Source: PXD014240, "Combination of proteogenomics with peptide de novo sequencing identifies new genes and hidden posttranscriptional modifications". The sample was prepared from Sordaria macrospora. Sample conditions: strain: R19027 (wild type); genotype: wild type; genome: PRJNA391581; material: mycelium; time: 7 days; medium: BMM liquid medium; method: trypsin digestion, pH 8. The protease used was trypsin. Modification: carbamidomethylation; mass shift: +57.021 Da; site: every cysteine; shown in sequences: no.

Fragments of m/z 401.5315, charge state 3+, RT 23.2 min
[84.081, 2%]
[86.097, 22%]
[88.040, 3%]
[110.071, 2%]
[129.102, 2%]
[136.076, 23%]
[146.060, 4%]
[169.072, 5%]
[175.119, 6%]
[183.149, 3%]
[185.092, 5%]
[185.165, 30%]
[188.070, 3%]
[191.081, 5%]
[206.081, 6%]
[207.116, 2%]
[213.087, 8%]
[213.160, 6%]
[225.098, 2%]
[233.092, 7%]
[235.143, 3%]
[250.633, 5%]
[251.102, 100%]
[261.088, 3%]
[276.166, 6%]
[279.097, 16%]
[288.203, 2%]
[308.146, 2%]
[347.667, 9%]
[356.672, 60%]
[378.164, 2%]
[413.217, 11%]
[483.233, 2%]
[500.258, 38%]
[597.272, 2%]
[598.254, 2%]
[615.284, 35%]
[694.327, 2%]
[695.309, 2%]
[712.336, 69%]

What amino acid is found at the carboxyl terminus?
The residue is arginine (R).

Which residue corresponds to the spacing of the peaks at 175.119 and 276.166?
That is a gap of 101.047, so it matches threonine (T) (residue mass 101.048).

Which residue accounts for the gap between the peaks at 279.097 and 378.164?
The observed gap, 99.067, agrees with the residue mass of valine (V), 99.068.

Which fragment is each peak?
* 251.102 = a2
* 712.336 = y6
* 356.672 = y6^2
* 500.258 = y4
* 615.284 = y5
* 185.165 = int VL-CO
* 136.076 = immonium Y
* 86.097 = immonium L/I
* 279.097 = b2
* 413.217 = y7^2
* 347.667 = y6-H2O^2
* 213.087 = int PD
* 276.166 = y2
* 213.160 = int VL
* 175.119 = y1
* 250.633 = y4^2
* 185.092 = int PD-CO
* 88.040 = a1
* 261.088 = b2-H2O
* 308.146 = y5^2
* 483.233 = y4-NH3
* 695.309 = y6-NH3
* 597.272 = y5-H2O
* 207.116 = y3^2
* 598.254 = y5-NH3
* 694.327 = y6-H2O
* 378.164 = b3
* 225.098 = int SH
* 110.071 = immonium H

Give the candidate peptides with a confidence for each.
DYVLPDSHTR (99%)

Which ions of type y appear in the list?
y1, y2, y3, y4, y5, y6 and y7.